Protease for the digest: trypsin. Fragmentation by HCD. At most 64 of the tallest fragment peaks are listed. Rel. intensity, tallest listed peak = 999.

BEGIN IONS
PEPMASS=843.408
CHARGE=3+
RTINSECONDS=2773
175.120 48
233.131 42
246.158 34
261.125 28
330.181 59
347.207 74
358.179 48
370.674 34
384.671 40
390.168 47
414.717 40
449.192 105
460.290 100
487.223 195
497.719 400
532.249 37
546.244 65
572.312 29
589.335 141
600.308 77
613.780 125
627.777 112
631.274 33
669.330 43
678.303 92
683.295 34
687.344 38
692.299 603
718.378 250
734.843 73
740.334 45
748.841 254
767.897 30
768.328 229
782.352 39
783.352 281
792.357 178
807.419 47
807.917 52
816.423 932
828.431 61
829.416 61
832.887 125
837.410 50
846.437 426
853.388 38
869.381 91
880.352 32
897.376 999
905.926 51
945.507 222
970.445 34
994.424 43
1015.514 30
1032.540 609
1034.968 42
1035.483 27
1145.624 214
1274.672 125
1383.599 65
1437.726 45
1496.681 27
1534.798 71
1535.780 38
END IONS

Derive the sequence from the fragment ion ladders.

A precursor at m/z 843.408 with charge 3+ means a neutral mass of 2527.202 Da.

Series: y; read from: C-terminus; start: water plus a proton (19.018):
y1 175.120: +156.102 = R
y2 246.158: +71.038 = A
y3 347.207: +101.049 = T
y4 460.290: +113.083 = L/I
y5 589.335: +129.045 = E
y6 718.378: +129.043 = E
y7 846.437: +128.059 = Q
y8 945.507: +99.070 = V
y9 1032.540: +87.033 = S
y10 1145.624: +113.084 = L/I
y11 1274.672: +129.048 = E
y12 1437.726: +163.054 = Y
y13 1534.798: +97.072 = P
Difference between MH+ and the last y ion: 993.41 = a gap, not read here

Start at 1.007 (a proton) and follow the b series from the N-terminus:
b ion 631.274: +630.267 = a gap, not read here
b ion 768.328: +137.054 = H
b ion 897.376: +129.048 = E
b ion 994.424: +97.048 = P
b ion 1383.599: +389.175 = a gap, not read here
b ion 1496.681: +113.082 = L/I

These singly charged ions give only part of the sequence: <gap 630.267>HEPPYELSVQEELTAR. Leu and Ile weigh the same, so both are written L.

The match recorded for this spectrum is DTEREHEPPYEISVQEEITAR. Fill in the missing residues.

The gap of 630.267 is DTERE, calculated 630.261.
The peptide's calculated mass is 2527.183 Da.

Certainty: 0.99
Fragment annotation: 175.120 = y1; 246.158 = y2; 347.207 = y3; 460.290 = y4; 589.335 = y5; 718.378 = y6; 846.437 = y7; 945.507 = y8; 1032.540 = y9; 1145.624 = y10; 1274.672 = y11; 1437.726 = y12; 1534.798 = y13; 767.897 = y13^2; 816.423 = y14^2; 631.274 = b5; 768.328 = b6; 384.671 = b6^2; 897.376 = b7; 449.192 = b7^2; 994.424 = b8; 497.719 = b8^2; 546.244 = b9^2; 627.777 = b10^2; 1383.599 = b11; 692.299 = b11^2; 1496.681 = b12; 748.841 = b12^2; 792.357 = b13^2; 905.926 = b15^2; 970.445 = b16^2; 1034.968 = b17^2; 330.181 = y3-NH3; 572.312 = y5-NH3; 828.431 = y7-H2O; 829.416 = y7-NH3; 414.717 = y7-H2O^2; 1015.514 = y9-NH3; 807.419 = y14-H2O^2; 807.917 = y14-NH3^2; 880.352 = b7-NH3; 683.295 = b11-H2O^2; 740.334 = b12-NH3^2; 783.352 = b13-H2O^2; 832.887 = b14-H2O^2; 869.381 = a7; 837.410 = precursor-H2O^3; 233.131 = int(PY-CO); 261.125 = int(PY); 358.179 = int(PPY); 390.168 = int(PYE); 487.223 = int(EPPY); 600.308 = int(PPYEI); 687.344 = int(PPYEIS)